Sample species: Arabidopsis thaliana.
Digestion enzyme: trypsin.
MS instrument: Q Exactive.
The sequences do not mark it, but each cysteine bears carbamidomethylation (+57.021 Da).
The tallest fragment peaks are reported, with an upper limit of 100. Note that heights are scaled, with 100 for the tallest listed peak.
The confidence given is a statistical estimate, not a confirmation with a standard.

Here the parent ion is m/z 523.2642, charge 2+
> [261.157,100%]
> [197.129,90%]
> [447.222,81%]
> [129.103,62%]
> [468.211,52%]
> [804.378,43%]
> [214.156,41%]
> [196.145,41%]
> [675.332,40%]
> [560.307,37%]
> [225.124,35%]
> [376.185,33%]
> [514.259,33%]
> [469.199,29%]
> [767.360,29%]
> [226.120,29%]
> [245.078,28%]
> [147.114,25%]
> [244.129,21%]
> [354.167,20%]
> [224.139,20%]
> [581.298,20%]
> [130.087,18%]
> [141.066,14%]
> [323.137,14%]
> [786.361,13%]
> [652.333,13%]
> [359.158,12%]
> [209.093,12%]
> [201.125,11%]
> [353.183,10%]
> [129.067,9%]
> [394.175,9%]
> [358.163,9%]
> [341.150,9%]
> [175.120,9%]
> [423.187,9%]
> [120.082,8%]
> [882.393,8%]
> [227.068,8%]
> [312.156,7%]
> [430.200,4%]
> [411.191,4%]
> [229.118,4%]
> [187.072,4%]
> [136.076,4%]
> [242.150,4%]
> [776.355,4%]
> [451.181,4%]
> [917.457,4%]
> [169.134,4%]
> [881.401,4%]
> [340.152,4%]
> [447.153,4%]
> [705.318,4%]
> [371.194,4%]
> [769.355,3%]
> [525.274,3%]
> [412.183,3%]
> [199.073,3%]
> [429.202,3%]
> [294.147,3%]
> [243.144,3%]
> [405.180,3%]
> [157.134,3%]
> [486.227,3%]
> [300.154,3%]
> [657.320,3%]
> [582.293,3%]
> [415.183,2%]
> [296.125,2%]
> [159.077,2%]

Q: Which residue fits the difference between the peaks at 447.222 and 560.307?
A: The gap equals 113.085 and corresponds to leucine or isoleucine (L/I), which has a residue mass of 113.084.

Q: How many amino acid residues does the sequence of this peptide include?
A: 9 amino acid residues.

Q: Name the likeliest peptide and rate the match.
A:
  QLEDIADNK (99%)

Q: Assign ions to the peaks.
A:
| m/z | ion |
|---|---|
| 261.157 | y2+ |
| 447.222 | y4+ |
| 129.103 | y1-H2O+ |
| 468.211 | b4-H2O+ |
| 804.378 | y7+ |
| 214.156 | a2+ |
| 675.332 | y6+ |
| 560.307 | y5+ |
| 225.124 | b2-NH3+ |
| 376.185 | y3+ |
| 514.259 | prec-H2O++ |
| 469.199 | b4-NH3+ |
| 767.360 | b7-H2O+ |
| 245.078 | internal ED |
| 147.114 | y1+ |
| 244.129 | y2-NH3+ |
| 354.167 | b3-NH3+ |
| 224.139 | b2-H2O+ |
| 581.298 | b5-H2O+ |
| 130.087 | y1-NH3+ |
| 786.361 | y7-H2O+ |
| 652.333 | b6-H2O+ |
| 359.158 | y3-NH3+ |
| 201.125 | internal DI-CO |
| 353.183 | b3-H2O+ |
| 394.175 | y7-NH3++ |
| 358.163 | internal LED |
| 882.393 | b8-NH3+ |
| 227.068 | internal ED-H2O |
| 430.200 | y4-NH3+ |
| 229.118 | internal DI |
| 187.072 | internal AD |
| 242.150 | b2+ |
| 917.457 | y8+ |
| 881.401 | b8-H2O+ |
| 340.152 | internal LED-H2O |
| 371.194 | b3+ |
| 429.202 | internal EDIA |
| 243.144 | y2-H2O+ |
| 486.227 | b4+ |
| 657.320 | y6-H2O+ |
| 415.183 | internal DIAD |
| 159.077 | internal AD-CO |

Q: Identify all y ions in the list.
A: y1, y2, y3, y4, y5, y6, y7 and y8.